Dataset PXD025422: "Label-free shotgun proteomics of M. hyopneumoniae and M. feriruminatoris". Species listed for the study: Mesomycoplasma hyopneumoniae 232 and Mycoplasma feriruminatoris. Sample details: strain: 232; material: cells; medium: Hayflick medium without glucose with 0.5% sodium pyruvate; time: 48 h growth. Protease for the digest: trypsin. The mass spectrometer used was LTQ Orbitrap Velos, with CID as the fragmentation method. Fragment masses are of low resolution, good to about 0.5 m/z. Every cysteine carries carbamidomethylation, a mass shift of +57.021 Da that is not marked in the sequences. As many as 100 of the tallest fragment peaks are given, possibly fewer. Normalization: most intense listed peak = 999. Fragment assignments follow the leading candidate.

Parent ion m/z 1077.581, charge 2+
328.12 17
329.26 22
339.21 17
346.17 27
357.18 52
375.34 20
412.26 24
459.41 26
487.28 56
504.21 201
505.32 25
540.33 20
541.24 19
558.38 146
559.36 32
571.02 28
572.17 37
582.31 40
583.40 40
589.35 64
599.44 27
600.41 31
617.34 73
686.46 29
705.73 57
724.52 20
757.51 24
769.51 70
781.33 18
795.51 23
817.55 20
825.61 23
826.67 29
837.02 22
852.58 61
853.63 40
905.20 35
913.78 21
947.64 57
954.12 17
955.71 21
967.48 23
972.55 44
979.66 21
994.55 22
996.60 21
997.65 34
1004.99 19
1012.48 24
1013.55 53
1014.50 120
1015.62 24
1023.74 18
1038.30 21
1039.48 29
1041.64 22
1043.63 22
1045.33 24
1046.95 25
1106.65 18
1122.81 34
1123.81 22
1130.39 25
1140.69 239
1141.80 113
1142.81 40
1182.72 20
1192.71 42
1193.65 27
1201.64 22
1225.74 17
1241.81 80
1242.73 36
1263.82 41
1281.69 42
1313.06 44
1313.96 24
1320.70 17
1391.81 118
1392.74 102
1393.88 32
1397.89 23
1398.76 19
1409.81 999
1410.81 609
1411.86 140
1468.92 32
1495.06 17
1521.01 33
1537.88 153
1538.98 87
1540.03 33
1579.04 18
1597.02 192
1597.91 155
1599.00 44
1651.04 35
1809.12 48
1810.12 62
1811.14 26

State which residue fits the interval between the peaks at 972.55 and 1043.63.
The gap is 71.08, which matches alanine (A), residue mass 71.04.

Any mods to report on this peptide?
No.

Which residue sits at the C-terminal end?
Lysine, K.

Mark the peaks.
346.17: y3 +QAK
558.38: y5 +PD
686.46: y6 +K
757.51: y7 +A
972.55: y9 +SQ
1043.63: y10 +A
1140.69: y11 +P
571.02: y11++
1409.81: y14 +PAT
1537.88: y15 +K
769.51: y15++
1651.04: y16 +I
947.64: y18++ +NE
375.34: b3 +FIN
504.21: b4 +E
617.34: b5 +I
913.78: b8 +KPA
1014.50: b9 +T
1182.72: b11 +PA
1397.89: b13 +SQ
1468.92: b14 +A
1597.02: b15 +K
1809.12: b17 +PD
329.26: y3-NH3
540.33: y5-H2O
1122.81: y11-H2O
1391.81: y14-H2O
357.18: b3-H2O
487.28: b4-NH3
599.44: b5-H2O
600.41: b5-NH3
825.61: b7-NH3
996.60: b9-H2O
997.65: b9-NH3
589.35: a5
505.32: b4 isotope
559.36: y5 isotope
1015.62: b9 isotope
1123.81: y11-H2O isotope
1141.80: y11 isotope
1392.74: y14-H2O isotope
1398.76: b13 isotope
1410.81: y14 isotope
1538.98: y15 isotope
1597.91: b15 isotope
1810.12: b17 isotope

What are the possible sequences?
* FINEIKPATPASQAKPDQAK - 99%

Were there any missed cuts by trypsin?
No missed sites.

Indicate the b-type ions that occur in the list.
b3, b4, b5, b8, b9, b11, b13, b14, b15 and b17.